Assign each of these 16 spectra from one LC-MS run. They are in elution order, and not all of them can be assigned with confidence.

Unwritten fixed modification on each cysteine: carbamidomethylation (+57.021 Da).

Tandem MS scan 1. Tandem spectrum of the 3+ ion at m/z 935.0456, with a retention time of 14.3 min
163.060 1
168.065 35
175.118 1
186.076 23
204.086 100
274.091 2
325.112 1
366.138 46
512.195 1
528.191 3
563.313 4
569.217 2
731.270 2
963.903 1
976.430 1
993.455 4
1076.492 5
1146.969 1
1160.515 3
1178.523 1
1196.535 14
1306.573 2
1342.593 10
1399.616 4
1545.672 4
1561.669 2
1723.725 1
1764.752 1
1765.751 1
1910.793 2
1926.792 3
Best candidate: N[+1809.6661]NSDISSTR 0.90
Annotation:
- oxonium HexNAc-2H2O, 168.065
- y1, 175.118
- oxonium HexNAc-H2O, 186.076
- oxonium HexNAc, 204.086
- oxonium HexHexNAc, 366.138
- oxonium HexHexNAcFuc, 512.195
- oxonium Hex2HexNAc, 528.191
- y5, 563.313
- Y0, 993.455
- Y1, 1196.535
- Y1+Fuc, 1342.593
- Y2, 1399.616
- Y2+Fuc, 1545.672
- Y3, 1561.669
- Y4, 1723.725

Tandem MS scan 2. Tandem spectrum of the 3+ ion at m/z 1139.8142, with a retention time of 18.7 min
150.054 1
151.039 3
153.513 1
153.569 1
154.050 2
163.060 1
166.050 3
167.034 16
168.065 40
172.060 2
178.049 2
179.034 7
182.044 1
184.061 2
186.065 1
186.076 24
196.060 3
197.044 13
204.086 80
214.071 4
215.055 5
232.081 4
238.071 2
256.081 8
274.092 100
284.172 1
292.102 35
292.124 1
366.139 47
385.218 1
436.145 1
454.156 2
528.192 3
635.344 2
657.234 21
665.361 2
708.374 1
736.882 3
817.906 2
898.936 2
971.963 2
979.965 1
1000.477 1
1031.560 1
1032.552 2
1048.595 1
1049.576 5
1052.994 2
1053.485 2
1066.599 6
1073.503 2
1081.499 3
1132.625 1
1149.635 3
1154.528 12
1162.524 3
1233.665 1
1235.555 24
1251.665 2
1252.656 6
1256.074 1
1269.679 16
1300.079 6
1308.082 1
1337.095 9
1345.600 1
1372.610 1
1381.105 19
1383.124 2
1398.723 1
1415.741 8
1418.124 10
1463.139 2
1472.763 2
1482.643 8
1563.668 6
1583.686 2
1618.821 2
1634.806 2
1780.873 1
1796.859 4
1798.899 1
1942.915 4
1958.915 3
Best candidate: QVIQN[+2350.8304]VTHK 0.90
Annotation:
- oxonium HexNAc-2H2O, 168.065
- oxonium HexNAc-H2O, 186.076
- oxonium HexNAc, 204.086
- oxonium NeuAc-H2O, 274.092
- y2, 284.172
- oxonium NeuAc, 292.102
- oxonium HexHexNAc, 366.139
- y3, 385.218
- oxonium Hex2HexNAc, 528.192
- Y1 2+, 635.344
- oxonium HexHexNAcNeuAc, 657.234
- b6-NH3, 665.361
- y6-H2O, 708.374
- Y2 2+, 736.882
- Y3 2+, 817.906
- Y4 2+, 898.936
- Y5 2+, 979.965
- Y0, 1066.599
- Y1, 1269.679
- Y1+Fuc, 1415.741
- Y2, 1472.763
- Y2+Fuc, 1618.821
- Y3, 1634.806
- Y4, 1796.859
- Y5, 1958.915

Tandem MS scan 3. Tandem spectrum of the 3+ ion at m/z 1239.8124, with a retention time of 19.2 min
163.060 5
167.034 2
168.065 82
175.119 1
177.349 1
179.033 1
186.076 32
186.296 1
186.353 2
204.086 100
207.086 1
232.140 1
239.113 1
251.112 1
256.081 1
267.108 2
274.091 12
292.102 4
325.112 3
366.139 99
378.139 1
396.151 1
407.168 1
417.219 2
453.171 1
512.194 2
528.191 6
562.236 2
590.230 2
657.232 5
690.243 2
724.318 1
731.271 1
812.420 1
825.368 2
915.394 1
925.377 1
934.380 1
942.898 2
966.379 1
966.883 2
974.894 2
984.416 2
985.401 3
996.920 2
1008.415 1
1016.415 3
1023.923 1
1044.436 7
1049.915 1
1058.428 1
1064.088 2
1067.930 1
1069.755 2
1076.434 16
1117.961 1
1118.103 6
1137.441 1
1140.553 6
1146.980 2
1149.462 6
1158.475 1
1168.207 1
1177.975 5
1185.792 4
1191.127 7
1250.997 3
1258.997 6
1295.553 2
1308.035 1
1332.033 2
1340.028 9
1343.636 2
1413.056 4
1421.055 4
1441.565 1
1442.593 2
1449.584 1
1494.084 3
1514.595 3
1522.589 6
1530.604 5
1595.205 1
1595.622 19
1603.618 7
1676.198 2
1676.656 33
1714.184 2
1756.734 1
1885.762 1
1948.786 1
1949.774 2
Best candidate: HEEGHM[+15.9949]LNCTCFGQGR, glycosylated (about 1769 Da of glycan, composition uncertain) 0.90
Annotation:
- oxonium HexNAc-2H2O, 168.065
- y1, 175.119
- oxonium HexNAc-H2O, 186.076
- oxonium HexNAc, 204.086
- y2, 232.140
- a2, 239.113
- b2, 267.108
- oxonium HexHexNAc, 366.139
- b3-H2O, 378.139
- b3, 396.151
- y4, 417.219
- b4, 453.171
- oxonium HexHexNAcFuc, 512.194
- oxonium Hex2HexNAc, 528.191
- a5, 562.236
- b5, 590.230
- y6, 724.318
- y7, 825.368
- Y0 2+, 974.894
- y8, 985.401
- Y1 2+, 1076.434
- Y1+Fuc 2+, 1149.462
- Y2 2+, 1177.975
- Y2+Fuc 2+, 1250.997
- Y3 2+, 1258.997
- y11-CH4SO, 1295.553
- Y4 2+, 1340.028
- Y5 2+, 1421.055
- Y0, 1948.786
- Y0 isotope, 1949.774

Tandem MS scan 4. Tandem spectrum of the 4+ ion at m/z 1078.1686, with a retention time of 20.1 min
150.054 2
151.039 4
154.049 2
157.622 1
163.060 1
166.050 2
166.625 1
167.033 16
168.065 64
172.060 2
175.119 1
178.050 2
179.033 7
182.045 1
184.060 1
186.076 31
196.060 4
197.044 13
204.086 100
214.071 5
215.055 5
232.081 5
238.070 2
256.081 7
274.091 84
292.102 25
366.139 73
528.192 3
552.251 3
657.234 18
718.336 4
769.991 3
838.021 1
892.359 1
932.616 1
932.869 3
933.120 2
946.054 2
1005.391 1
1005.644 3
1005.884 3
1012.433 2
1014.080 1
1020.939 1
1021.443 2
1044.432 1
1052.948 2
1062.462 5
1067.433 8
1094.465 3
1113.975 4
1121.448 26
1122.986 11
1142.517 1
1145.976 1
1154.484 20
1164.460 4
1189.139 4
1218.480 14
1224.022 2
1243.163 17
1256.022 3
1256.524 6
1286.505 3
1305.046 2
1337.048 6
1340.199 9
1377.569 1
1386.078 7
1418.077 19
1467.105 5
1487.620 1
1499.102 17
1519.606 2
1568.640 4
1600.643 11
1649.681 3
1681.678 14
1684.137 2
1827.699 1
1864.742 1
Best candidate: no peptide assigned

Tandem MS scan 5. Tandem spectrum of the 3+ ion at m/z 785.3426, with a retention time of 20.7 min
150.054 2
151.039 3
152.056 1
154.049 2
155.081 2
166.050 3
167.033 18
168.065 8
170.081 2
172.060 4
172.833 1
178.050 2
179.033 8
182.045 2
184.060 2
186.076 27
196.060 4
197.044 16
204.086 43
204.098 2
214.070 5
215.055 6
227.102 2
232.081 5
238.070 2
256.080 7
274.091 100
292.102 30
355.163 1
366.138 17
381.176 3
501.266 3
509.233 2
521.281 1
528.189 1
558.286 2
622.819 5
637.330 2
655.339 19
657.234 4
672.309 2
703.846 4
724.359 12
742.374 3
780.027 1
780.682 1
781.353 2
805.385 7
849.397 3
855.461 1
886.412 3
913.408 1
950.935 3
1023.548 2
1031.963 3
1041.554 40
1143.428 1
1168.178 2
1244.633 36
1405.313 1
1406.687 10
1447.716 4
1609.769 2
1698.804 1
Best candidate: VSLSPGPEQK plus O-linked sugar of composition HexNAc2Hex2NeuAc2 (+1312.455 Da), site not determined 0.90
Annotation:
- internal PG, 155.081
- oxonium HexNAc-2H2O, 168.065
- oxonium HexNAc-H2O, 186.076
- oxonium HexNAc, 204.086
- internal PE, 227.102
- oxonium NeuAc-H2O, 274.091
- oxonium NeuAc, 292.102
- internal PEQ, 355.163
- oxonium HexHexNAc, 366.138
- internal PGPE, 381.176
- y4, 501.266
- internal PGPEQ, 509.233
- Y0 2+, 521.281
- oxonium Hex2HexNAc, 528.189
- y5, 558.286
- Y1 2+, 622.819
- y6-H2O, 637.330
- y6, 655.339
- oxonium HexHexNAcNeuAc, 657.234
- y7-H2O, 724.359
- y7, 742.374
- y8, 855.461
- Y0, 1041.554
- Y1, 1244.633

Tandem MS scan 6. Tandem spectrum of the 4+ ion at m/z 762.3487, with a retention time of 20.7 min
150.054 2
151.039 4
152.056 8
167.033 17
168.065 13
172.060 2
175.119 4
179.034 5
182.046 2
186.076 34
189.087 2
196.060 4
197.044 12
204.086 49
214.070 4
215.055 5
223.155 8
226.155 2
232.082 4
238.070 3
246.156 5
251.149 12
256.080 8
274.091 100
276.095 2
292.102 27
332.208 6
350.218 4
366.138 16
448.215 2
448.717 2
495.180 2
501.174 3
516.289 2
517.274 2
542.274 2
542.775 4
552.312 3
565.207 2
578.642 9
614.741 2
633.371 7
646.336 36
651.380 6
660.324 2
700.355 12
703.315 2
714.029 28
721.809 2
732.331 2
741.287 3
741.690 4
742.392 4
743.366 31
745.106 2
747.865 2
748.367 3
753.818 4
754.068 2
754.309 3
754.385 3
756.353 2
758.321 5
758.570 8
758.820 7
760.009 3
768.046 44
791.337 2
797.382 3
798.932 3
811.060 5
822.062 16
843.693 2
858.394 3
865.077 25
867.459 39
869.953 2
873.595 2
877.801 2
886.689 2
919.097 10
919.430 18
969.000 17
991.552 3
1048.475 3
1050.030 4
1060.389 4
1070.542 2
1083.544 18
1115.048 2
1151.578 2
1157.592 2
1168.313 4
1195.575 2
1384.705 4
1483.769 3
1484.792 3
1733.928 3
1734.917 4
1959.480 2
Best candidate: HLVTTVPKDPEAAEAR plus O-linked sugar of composition HexNAc2Hex2NeuAc2 (+1312.455 Da), site not determined 0.90
Annotation:
- oxonium HexNAc-2H2O, 168.065
- y1, 175.119
- oxonium HexNAc-H2O, 186.076
- oxonium HexNAc, 204.086
- a2, 223.155
- internal PK, 226.155
- y2, 246.156
- b2, 251.149
- oxonium NeuAc-H2O, 274.091
- oxonium NeuAc, 292.102
- b3-H2O, 332.208
- b3, 350.218
- oxonium HexHexNAc, 366.138
- y5, 517.274
- y10 2+, 542.274
- b5, 552.312
- Y0 3+, 578.642
- b6-H2O, 633.371
- Y1 3+, 646.336
- b6, 651.380
- y14 2+, 742.392
- y7, 743.366
- y15 2+, 798.932
- y8, 858.394
- Y0 2+, 867.459
- Y1 2+, 969.000
- b9, 991.552
- y10, 1083.544
- y13, 1384.705
- y14, 1483.769
- Y0, 1733.928
- Y0 isotope, 1734.917

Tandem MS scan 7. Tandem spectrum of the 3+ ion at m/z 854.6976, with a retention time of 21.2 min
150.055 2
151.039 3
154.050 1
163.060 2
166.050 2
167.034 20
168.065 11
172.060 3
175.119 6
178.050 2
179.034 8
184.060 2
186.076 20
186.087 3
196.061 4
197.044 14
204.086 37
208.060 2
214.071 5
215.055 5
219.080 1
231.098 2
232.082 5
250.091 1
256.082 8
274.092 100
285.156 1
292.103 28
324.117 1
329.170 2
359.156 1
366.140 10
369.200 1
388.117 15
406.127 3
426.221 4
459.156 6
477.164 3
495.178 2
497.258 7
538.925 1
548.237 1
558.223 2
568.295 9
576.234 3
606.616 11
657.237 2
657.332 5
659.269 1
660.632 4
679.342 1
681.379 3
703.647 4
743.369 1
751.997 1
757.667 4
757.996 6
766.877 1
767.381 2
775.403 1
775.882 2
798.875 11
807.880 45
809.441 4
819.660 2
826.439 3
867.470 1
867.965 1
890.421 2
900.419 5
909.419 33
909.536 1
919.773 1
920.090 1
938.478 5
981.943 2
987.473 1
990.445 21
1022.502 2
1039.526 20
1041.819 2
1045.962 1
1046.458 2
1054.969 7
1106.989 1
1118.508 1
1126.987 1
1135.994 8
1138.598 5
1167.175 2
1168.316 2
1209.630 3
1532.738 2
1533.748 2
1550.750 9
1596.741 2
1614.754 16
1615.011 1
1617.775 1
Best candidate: EEM[+15.9949]AVT[+947.3230]EQLAAGGHR 0.90
Annotation:
- oxonium HexNAc-2H2O, 168.065
- y1, 175.119
- oxonium HexNAc-H2O, 186.076
- internal AGG, 186.087
- oxonium HexNAc, 204.086
- internal M[+15.9949]A, 219.080
- a2, 231.098
- oxonium NeuAc-H2O, 274.092
- oxonium NeuAc, 292.103
- internal TEQ, 359.156
- oxonium HexHexNAc, 366.140
- y3, 369.200
- b3-H2O, 388.117
- b3, 406.127
- y4, 426.221
- b4-H2O, 459.156
- b4, 477.164
- y5, 497.258
- Y0 3+, 538.925
- a5, 548.237
- b5-H2O, 558.223
- y6, 568.295
- b5, 576.234
- Y1 3+, 606.616
- oxonium HexHexNAcNeuAc, 657.237
- b6-H2O, 659.269
- y7, 681.379
- Y0 2+, 807.880
- y8, 809.441
- Y1 2+, 909.419
- y9, 938.478
- y10-NH3, 1022.502
- y10, 1039.526
- b10, 1118.508
- y11, 1138.598
- y12, 1209.630
- Y0, 1614.754

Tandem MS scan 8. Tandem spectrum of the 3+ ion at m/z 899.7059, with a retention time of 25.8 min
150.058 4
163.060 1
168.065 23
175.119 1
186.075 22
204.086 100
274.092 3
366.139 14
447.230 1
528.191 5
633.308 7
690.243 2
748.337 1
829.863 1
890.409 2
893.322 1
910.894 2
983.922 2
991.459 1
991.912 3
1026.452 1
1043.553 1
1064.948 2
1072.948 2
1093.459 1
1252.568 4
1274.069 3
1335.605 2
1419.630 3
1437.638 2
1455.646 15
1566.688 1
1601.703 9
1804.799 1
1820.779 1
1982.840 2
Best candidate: N[+1444.5339]FTAADWGQSR 0.90
Annotation:
- oxonium HexNAc-2H2O, 168.065
- y1, 175.119
- oxonium HexNAc-H2O, 186.075
- oxonium HexNAc, 204.086
- oxonium HexHexNAc, 366.139
- y4, 447.230
- oxonium Hex2HexNAc, 528.191
- y5, 633.308
- y6, 748.337
- Y2 2+, 829.863
- y8, 890.409
- Y3 2+, 910.894
- y9, 991.459
- Y4 2+, 991.912
- Y5 2+, 1072.948
- Y0, 1252.568
- Y1, 1455.646
- Y1+Fuc, 1601.703
- Y3, 1820.779
- Y4, 1982.840

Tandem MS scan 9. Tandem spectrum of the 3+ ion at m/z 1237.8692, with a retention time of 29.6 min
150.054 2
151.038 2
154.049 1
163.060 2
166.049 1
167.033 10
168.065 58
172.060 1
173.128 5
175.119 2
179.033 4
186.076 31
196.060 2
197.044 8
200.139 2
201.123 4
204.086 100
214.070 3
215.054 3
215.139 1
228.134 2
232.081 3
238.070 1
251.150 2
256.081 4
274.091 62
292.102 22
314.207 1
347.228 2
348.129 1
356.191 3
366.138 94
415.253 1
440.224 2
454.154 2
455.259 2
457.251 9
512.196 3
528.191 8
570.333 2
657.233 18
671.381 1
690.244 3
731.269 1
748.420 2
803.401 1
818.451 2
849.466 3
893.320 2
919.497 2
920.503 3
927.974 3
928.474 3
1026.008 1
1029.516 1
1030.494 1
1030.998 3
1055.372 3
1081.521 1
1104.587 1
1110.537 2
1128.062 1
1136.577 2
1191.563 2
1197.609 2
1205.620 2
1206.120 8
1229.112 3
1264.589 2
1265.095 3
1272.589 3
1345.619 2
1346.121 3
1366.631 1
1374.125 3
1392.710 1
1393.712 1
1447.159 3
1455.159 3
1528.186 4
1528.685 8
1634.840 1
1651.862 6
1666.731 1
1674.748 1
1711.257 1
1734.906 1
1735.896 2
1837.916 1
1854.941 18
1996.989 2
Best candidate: NLQVYN[+2059.7349]ATSNSLTVK 0.90
Annotation:
- oxonium HexNAc-2H2O, 168.065
- internal SL-CO, 173.128
- oxonium HexNAc-H2O, 186.076
- a2, 200.139
- internal SL, 201.123
- oxonium HexNAc, 204.086
- internal LT, 215.139
- b2, 228.134
- oxonium NeuAc-H2O, 274.091
- oxonium NeuAc, 292.102
- internal LTV, 314.207
- y3, 347.228
- b3, 356.191
- oxonium HexHexNAc, 366.138
- b4, 455.259
- oxonium HexHexNAcFuc, 512.196
- oxonium Hex2HexNAc, 528.191
- oxonium HexHexNAcNeuAc, 657.233
- y7, 748.420
- b7, 803.401
- y8, 849.466
- y9, 920.503
- Y1 2+, 927.974
- Y1 2+ isotope, 928.474
- Y2 2+, 1029.516
- Y3 2+, 1110.537
- Y4 2+, 1191.563
- y11, 1197.609
- Y5 2+, 1272.589
- Y0, 1651.862
- Y1, 1854.941

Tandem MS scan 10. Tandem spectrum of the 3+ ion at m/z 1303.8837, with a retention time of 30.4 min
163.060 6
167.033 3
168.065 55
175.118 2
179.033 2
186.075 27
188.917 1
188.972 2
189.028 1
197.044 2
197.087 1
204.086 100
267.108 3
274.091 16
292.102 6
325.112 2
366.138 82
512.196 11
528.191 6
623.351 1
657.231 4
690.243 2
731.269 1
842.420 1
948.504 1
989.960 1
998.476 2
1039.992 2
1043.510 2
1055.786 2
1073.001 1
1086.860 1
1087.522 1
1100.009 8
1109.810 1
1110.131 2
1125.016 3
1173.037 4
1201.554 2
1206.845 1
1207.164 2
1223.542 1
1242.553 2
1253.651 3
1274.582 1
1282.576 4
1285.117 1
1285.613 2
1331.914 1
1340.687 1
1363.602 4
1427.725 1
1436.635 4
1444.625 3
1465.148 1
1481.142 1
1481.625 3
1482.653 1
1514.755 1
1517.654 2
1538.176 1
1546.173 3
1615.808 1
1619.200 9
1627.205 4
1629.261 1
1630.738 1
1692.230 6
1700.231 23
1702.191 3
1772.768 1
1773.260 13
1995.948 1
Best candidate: HENTSSSPIQYEFSLTR with an N-glycan of about 1914 Da, composition not settled 0.90
Annotation:
- oxonium HexNAc-2H2O, 168.065
- y1, 175.118
- oxonium HexNAc-H2O, 186.075
- oxonium HexNAc, 204.086
- b2, 267.108
- oxonium NeuAc-H2O, 274.091
- oxonium NeuAc, 292.102
- oxonium HexHexNAc, 366.138
- oxonium Hex2HexNAc, 528.191
- y5, 623.351
- oxonium HexHexNAcNeuAc, 657.231
- Y0 2+, 998.476
- y8, 1043.510
- Y1 2+, 1100.009
- Y2 2+, 1201.554
- y10, 1253.651
- Y3 2+, 1282.576
- y11, 1340.687
- Y4 2+, 1363.602
- y12, 1427.725
- Y5 2+, 1444.625
- y13, 1514.755
- y14, 1615.808
- Y0, 1995.948

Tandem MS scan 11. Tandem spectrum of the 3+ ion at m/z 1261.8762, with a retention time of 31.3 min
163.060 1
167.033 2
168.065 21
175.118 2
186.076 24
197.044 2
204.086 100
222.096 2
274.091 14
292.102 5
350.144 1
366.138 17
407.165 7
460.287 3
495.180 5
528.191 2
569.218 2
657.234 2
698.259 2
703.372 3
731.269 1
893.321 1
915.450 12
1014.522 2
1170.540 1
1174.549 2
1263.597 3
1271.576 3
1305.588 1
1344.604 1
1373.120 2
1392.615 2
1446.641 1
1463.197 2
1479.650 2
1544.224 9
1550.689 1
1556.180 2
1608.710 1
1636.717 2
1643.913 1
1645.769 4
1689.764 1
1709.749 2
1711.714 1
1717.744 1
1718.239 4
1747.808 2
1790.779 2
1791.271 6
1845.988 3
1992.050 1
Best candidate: GLTFQQNASSMCVPDQDTAIR with an N-glycan of about 1445 Da, composition not settled 0.90
Annotation:
- oxonium HexNAc-2H2O, 168.065
- y1, 175.118
- oxonium HexNAc-H2O, 186.076
- oxonium HexNAc, 204.086
- oxonium HexHexNAc, 366.138
- y4, 460.287
- oxonium Hex2HexNAc, 528.191
- y6, 703.372
- y8, 915.450
- y9, 1014.522
- y10, 1174.549
- Y1 2+, 1271.576
- y11, 1305.588
- Y1+Fuc 2+, 1344.604
- Y2 2+, 1373.120
- y12, 1392.615
- y13, 1479.650
- y14, 1550.689
- a15, 1608.710
- b15, 1636.717

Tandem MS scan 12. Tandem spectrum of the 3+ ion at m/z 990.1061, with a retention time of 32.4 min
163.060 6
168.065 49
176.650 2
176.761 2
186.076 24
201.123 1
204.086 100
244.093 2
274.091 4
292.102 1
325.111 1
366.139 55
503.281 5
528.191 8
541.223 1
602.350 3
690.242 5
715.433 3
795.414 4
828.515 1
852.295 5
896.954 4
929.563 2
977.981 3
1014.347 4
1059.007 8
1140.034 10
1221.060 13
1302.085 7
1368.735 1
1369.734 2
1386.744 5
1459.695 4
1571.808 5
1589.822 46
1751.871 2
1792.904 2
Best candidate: EVNDTLLVNELK, glycosylated (about 1582 Da of glycan, composition uncertain) 0.90
Annotation:
- oxonium HexNAc-2H2O, 168.065
- oxonium HexNAc-H2O, 186.076
- a2, 201.123
- oxonium HexNAc, 204.086
- internal NE, 244.093
- oxonium HexHexNAc, 366.139
- y4, 503.281
- oxonium Hex2HexNAc, 528.191
- b5-H2O, 541.223
- y5, 602.350
- y6, 715.433
- Y1 2+, 795.414
- y7, 828.515
- Y2 2+, 896.954
- y8, 929.563
- Y3 2+, 977.981
- Y4 2+, 1059.007
- Y5 2+, 1140.034
- Y0, 1386.744
- Y1, 1589.822
- Y2, 1792.904

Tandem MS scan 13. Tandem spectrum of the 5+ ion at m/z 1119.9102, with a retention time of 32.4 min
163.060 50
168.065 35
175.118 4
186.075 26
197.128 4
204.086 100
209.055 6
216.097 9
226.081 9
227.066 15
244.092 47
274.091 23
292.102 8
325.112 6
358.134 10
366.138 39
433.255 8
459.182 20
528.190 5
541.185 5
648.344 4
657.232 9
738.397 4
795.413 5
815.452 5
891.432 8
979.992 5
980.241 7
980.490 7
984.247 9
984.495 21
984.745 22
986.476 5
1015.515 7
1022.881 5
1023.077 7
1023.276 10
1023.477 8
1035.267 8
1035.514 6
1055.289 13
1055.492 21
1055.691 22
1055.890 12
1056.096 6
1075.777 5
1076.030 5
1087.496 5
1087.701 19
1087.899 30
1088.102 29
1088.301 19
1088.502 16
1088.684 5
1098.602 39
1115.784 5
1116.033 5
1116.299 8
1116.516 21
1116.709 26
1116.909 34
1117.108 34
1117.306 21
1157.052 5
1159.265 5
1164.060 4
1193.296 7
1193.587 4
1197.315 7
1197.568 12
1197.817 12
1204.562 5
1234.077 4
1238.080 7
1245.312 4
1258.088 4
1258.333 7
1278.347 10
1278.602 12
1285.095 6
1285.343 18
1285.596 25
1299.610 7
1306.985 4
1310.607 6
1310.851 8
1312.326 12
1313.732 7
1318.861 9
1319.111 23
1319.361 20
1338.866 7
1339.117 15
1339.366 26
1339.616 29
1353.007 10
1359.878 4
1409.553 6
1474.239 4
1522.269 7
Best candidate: DQNTPVVHPPPTPGSCGHGGVVNISKPSVVQLNWR plus an N-glycan near 1865 Da; its composition is open 0.90
Annotation:
- oxonium HexNAc-2H2O, 168.065
- y1, 175.118
- oxonium HexNAc-H2O, 186.075
- oxonium HexNAc, 204.086
- a2, 216.097
- b2-H2O, 226.081
- b2-NH3, 227.066
- b2, 244.092
- b3, 358.134
- oxonium HexHexNAc, 366.138
- internal PVVH, 433.255
- b4, 459.182
- oxonium Hex2HexNAc, 528.190
- y6, 815.452
- b8, 891.432
- Y1 4+, 984.247
- Y1 4+ isotope, 984.495
- Y1 4+ 2nd isotope, 984.745
- b22-NH3 2+, 1087.496
- y9, 1098.602
- Y4 4+, 1116.033
- y11, 1313.732

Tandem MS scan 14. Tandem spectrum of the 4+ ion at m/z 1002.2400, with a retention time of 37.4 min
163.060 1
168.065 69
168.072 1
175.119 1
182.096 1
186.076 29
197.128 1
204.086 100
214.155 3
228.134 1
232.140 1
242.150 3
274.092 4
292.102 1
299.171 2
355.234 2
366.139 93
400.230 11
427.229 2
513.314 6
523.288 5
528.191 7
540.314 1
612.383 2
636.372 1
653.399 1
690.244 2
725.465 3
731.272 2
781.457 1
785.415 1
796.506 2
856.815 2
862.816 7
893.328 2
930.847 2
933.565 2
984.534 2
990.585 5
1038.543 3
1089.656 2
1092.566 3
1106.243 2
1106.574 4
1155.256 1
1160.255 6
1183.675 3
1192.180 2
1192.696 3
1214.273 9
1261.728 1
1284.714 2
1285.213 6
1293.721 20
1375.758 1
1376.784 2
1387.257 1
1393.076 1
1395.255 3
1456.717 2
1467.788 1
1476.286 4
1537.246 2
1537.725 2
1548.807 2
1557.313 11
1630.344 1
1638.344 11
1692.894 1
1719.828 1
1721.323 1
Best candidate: QLINALQINNTAVGHALVLPAGR, glycosylated (about 1623 Da of glycan, composition uncertain) 0.90
Annotation:
- oxonium HexNAc-2H2O, 168.065
- y1, 175.119
- oxonium HexNAc-H2O, 186.076
- oxonium HexNAc, 204.086
- a2, 214.155
- internal IN, 228.134
- y2, 232.140
- b2, 242.150
- internal INA, 299.171
- b3, 355.234
- oxonium HexHexNAc, 366.139
- y4, 400.230
- internal NALQ, 427.229
- y5, 513.314
- b5-NH3, 523.288
- oxonium Hex2HexNAc, 528.191
- b5, 540.314
- y6, 612.383
- b6-NH3, 636.372
- b6, 653.399
- y7, 725.465
- b7, 781.457
- y8, 796.506
- Y1 3+, 862.816
- y9, 933.565
- Y3 3+, 984.534
- y10, 990.585
- Y4 3+, 1038.543
- y11, 1089.656
- Y5 3+, 1092.566
- Y0 2+, 1192.180
- y13, 1261.728
- Y1 2+, 1293.721
- Y2 2+, 1395.255
- Y3 2+, 1476.286
- Y4 2+, 1557.313
- Y5 2+, 1638.344

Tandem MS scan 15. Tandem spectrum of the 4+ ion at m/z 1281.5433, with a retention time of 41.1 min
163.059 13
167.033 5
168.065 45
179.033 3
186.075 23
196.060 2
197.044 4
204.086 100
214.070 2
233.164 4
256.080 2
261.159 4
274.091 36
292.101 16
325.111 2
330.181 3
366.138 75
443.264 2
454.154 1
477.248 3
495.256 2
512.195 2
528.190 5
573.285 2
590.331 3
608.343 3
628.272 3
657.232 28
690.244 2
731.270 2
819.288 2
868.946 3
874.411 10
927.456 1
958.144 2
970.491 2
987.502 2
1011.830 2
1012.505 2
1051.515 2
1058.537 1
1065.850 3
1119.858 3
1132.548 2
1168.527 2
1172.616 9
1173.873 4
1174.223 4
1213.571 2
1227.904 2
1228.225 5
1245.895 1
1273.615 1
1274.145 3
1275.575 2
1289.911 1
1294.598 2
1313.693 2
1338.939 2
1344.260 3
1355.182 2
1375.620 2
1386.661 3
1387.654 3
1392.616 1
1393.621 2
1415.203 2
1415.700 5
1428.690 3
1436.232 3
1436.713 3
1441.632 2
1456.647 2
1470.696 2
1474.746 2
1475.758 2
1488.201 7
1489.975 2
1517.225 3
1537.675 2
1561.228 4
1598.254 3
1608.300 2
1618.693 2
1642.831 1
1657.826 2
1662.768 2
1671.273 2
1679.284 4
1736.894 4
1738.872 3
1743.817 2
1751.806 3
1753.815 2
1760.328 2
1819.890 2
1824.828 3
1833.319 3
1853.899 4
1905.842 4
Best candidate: N[+2350.8304]ISDGFDGIPDNVDAALALPAHSYSGR 0.90
Annotation:
- oxonium HexNAc-2H2O, 168.065
- oxonium HexNAc-H2O, 186.075
- oxonium HexNAc, 204.086
- oxonium NeuAc-H2O, 274.091
- oxonium NeuAc, 292.101
- oxonium HexHexNAc, 366.138
- oxonium HexHexNAcFuc, 512.195
- oxonium Hex2HexNAc, 528.190
- oxonium HexHexNAcNeuAc, 657.232
- y8, 874.411
- y18 2+, 927.456
- y9, 987.502
- y20 2+, 1012.505
- y10, 1058.537
- y13, 1313.693
- Y0 2+, 1386.661
- b14-H2O, 1441.632
- Y1 2+, 1488.201
- Y1+Fuc 2+, 1561.228
- Y2+Fuc 2+, 1662.768
- y17-H2O, 1738.872
- Y4 2+, 1751.806
- y18, 1853.899

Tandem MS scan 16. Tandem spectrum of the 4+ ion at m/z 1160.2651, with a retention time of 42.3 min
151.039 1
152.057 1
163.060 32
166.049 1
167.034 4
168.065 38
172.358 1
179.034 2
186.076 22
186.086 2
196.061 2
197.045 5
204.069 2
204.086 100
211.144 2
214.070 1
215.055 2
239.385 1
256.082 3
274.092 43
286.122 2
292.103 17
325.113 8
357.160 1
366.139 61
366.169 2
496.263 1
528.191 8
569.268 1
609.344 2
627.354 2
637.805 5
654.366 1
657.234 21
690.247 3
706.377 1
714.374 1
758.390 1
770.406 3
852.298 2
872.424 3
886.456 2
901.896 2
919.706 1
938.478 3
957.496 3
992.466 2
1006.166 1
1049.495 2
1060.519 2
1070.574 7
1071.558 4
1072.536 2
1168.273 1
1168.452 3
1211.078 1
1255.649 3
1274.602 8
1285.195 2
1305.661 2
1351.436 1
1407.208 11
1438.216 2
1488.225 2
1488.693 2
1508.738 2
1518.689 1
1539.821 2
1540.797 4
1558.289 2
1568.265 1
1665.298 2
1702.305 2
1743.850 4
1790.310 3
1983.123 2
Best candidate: MATPLLMQALPMGALPQGPMQNATK with an N-glycan of about 2028 Da, composition not settled 0.90
Annotation:
- oxonium HexNAc-2H2O, 168.065
- oxonium HexNAc-H2O, 186.076
- internal QG, 186.086
- oxonium HexNAc, 204.086
- internal PL, 211.144
- oxonium NeuAc-H2O, 274.092
- b3-H2O, 286.122
- oxonium NeuAc, 292.103
- internal PMQ, 357.160
- oxonium HexHexNAc, 366.139
- b5-H2O, 496.263
- oxonium Hex2HexNAc, 528.191
- b6-H2O, 609.344
- b6, 627.354
- internal PLLMQA, 654.366
- oxonium HexHexNAcNeuAc, 657.234
- b7, 758.390
- b8, 886.456
- Y1 3+, 938.478
- b9, 957.496
- Y2 3+, 1006.166
- b10, 1070.574
- y12, 1255.649
- Y0 2+, 1305.661
- Y1 2+, 1407.208
- Y2 2+, 1508.738
- b15, 1539.821

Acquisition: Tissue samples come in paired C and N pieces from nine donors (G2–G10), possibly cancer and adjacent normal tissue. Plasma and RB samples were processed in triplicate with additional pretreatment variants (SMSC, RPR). The peptides come from proteins digested with trypsin. Fragmentation used: HCD.